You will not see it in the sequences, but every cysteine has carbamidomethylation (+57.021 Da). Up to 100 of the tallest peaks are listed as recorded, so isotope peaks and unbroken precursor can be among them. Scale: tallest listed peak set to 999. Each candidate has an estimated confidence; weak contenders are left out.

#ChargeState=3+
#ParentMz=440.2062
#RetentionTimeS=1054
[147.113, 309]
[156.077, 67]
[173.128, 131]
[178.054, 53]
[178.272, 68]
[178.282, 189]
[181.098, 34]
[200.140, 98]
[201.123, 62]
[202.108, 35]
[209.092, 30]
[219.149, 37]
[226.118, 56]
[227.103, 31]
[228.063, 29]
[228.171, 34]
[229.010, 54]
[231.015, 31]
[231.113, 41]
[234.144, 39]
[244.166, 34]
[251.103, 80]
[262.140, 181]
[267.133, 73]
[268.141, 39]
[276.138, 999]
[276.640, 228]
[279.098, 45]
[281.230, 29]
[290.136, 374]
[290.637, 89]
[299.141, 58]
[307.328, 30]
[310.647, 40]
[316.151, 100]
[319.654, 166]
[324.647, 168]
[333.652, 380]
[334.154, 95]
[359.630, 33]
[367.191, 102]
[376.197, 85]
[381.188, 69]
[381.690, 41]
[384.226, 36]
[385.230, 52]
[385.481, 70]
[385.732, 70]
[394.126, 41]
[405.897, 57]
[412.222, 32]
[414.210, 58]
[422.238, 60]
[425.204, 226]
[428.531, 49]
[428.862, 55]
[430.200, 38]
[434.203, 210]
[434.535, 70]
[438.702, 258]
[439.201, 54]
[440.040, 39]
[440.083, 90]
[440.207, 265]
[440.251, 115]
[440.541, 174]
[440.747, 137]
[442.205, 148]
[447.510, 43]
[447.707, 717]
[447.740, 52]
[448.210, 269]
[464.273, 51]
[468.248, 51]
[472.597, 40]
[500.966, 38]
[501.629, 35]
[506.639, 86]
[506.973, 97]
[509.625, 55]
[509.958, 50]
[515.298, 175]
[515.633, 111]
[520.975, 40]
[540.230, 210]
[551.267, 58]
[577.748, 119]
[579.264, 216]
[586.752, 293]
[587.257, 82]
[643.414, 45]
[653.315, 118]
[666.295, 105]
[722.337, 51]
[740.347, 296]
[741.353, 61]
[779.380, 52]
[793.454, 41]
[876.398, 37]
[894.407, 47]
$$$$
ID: (-17.03)-QRSSHSLDYDK 99%
PTMs: cyclisation to pyroglutamate on the N-terminus | Calculated monoisotopic mass: 1317.5949 Da | Error: +1.4 ppm | Share of listed intensity explained: 55% | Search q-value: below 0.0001 | From protein: Protein TASOR (TASOR, Q9UK61) | Protein positions: 668-678 | Neutral mass: 1317.597 Da
Fragment assignments: 147.113 -> y_1 | 173.128 -> internal-SL-CO | 201.123 -> internal-SL | 251.103 -> internal-DY-CO | 262.140 -> y_2 | 268.141 -> b_2 | 279.098 -> internal-DY | 290.136 -> b_5(2+) | 290.637 -> b_5(2+) iso1 | 316.151 -> internal-SLD | 324.647 -> b_6-H2O(2+) | 333.652 -> b_6(2+) | 334.154 -> b_6(2+) iso1 | 381.188 -> b_7-H2O(2+) | 381.690 -> b_7-H2O(2+) iso1 | 394.126 -> internal-DYD | 414.210 -> a_4 | 425.204 -> y_3 | 430.200 -> y_7-H2O(2+) | 434.203 -> prec-H2O(3+) | 434.535 -> prec-H2O(3+) iso1 | 440.207 -> prec(3+) | 440.541 -> prec(3+) iso1 | 442.205 -> b_4 | 447.707 -> b_8(2+) | 448.210 -> b_8(2+) iso1 | 540.230 -> y_4 | 551.267 -> a_5 | 577.748 -> b_10-H2O(2+) | 579.264 -> b_5 | 586.752 -> b_10(2+) | 587.257 -> b_10(2+) iso1 | 653.315 -> y_5 | 666.295 -> b_6 | 722.337 -> y_6-H2O | 740.347 -> y_6 | 741.353 -> y_6 iso1 | 779.380 -> b_7 | 876.398 -> b_8-H2O | 894.407 -> b_8

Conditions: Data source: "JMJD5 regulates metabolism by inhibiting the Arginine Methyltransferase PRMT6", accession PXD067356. Species in the dataset: Homo sapiens and Mus musculus. Sample conditions: genotype: JMJD5 wild type. Proteolysis: trypsin. Setup: Orbitrap Fusion Lumos, HCD.